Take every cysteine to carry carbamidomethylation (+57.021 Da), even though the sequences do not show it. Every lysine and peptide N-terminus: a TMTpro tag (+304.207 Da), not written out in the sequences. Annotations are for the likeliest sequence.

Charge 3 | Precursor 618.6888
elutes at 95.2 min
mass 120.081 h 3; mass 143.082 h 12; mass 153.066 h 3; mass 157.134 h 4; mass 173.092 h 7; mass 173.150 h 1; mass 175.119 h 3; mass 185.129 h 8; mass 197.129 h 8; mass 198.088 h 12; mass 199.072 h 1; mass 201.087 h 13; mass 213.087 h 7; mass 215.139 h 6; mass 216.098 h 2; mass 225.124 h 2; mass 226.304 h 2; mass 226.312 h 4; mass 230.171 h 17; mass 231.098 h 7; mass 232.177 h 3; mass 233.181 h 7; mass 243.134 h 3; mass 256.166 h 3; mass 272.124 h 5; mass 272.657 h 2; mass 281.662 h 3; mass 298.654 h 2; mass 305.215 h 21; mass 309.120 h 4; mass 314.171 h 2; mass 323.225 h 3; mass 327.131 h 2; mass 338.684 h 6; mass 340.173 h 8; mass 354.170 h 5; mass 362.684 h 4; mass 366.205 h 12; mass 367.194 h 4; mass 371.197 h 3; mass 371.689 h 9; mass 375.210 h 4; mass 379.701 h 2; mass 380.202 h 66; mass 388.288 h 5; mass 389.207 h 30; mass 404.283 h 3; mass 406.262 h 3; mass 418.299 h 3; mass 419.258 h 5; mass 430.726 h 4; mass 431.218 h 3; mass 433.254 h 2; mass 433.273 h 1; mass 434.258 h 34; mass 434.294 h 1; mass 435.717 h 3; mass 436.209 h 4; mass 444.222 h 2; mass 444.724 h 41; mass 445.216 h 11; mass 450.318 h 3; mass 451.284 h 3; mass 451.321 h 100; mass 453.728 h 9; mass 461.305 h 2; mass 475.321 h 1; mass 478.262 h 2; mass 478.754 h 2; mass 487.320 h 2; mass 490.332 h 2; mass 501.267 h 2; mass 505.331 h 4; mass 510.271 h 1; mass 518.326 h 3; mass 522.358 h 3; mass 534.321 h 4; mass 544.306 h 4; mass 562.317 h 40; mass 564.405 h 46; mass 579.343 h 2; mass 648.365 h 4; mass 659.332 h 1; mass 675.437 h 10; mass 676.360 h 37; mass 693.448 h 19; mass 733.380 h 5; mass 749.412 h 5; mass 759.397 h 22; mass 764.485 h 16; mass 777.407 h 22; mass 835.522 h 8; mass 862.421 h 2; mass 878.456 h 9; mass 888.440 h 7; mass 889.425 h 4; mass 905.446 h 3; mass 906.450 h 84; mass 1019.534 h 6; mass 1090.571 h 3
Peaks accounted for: int. AA at 143.082; int. LA-28 at 157.134; int. AE-28 at 173.092; int. LA at 185.129; int. NT-18 at 198.088; int. AE at 201.087; int. TE-18 at 213.087; int. EL-28 at 215.139; int. NT at 216.098; int. EL-18 at 225.124; int. TE at 231.098; int. EL at 243.134; int. LAA at 256.166; int. AAE at 272.124; tag ion at 305.215; int. ELA at 314.171; a1 at 406.262; b1 at 434.258; y1-17 at 434.294; y1 at 451.321; a2 at 534.321; b2-18 at 544.306; b2 at 562.317; y2 at 564.405; a3 at 648.365; b3-17 at 659.332; y3-18 at 675.437; b3 at 676.360; y3 at 693.448; a4 at 749.412; b4-18 at 759.397; y4 at 764.485; b4 at 777.407; y5 at 835.522; a5 at 878.456; b5-18 at 888.440; b5-17 at 889.425; b5 at 906.450; b6 at 1019.534; b7 at 1090.571
Suggested sequence: EQNTELAAELK (confident)
Modified residues: only the fixed ones
Elemental formula: C68[13C]14H138N16[15N]4O27
Calculated monoisotopic mass: 1853.0391 Da
Precursor error: +2.9 ppm
Matched intensity: 63%
Cleavages seen: 10 of 10
From protein: GRIP1-associated protein 1 (Gripap1, Q9JHZ4)
Protein positions: 357-367
Taxon: Rattus norvegicus

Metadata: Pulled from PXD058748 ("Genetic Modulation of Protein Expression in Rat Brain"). The sample analysed here came from Rattus norvegicus. Conditions of this sample: material: whole brain. Digestion: trypsin. Instrument = Orbitrap Fusion; fragmentation = HCD.